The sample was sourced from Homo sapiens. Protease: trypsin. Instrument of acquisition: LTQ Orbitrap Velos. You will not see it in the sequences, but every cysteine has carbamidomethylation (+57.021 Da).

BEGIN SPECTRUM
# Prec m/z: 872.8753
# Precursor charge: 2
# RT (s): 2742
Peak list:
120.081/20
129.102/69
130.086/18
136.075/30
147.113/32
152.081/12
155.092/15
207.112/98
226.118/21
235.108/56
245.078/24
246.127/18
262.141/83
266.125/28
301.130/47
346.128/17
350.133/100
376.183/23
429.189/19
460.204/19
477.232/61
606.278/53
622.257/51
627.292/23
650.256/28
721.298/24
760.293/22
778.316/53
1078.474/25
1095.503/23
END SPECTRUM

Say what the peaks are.
immonium F (120.08); y1-H2O (129.10); y1-NH3 (130.09); immonium Y (136.08); y1 (147.11); a2 (207.11); b2 (235.11); internal-DE (245.08); y2 (262.14); internal-HQ (266.13); internal-YH (301.13); b3 (350.13); y3 (376.18); internal-YHQ (429.19); y4-NH3 (460.20); y4 (477.23); y5 (606.28); b5 (650.26); y6 (721.30); b6 (778.32); y9-NH3 (1078.47); y9 (1095.50)

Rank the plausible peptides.
SFDYHQFVDETNDK (near certain, 99%)